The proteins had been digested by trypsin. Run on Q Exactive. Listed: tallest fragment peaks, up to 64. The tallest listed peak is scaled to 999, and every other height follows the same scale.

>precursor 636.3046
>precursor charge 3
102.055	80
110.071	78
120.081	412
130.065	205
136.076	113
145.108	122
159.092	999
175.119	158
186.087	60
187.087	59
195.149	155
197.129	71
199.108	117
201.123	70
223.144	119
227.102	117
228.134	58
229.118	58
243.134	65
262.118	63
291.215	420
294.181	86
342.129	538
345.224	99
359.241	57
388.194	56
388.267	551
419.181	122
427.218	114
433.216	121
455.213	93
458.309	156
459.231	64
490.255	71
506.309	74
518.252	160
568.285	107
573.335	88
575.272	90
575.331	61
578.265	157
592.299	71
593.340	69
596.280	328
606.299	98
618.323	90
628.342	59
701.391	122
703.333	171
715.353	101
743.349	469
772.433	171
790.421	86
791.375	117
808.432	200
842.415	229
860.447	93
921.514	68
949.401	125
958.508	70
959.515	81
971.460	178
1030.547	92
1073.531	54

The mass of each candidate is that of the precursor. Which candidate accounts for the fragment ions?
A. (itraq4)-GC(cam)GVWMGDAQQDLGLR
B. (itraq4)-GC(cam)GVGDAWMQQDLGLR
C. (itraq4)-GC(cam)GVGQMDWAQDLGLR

C, sequence (itraq4)-GC(cam)GVGQMDWAQDLGLR.

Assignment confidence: 0.99
Annotated peaks:
  145.11 cleaved tag
  159.09 imm(W)
  175.12 y1
  345.22 y3
  419.18 b3
  458.31 y4
  490.26 a4
  518.25 b4
  573.34 y5
  575.27 b5
  701.39 y6
  703.33 b6
  772.43 y7
  949.40 b8
  958.51 y8
  959.52 y8 13C
  1073.53 y9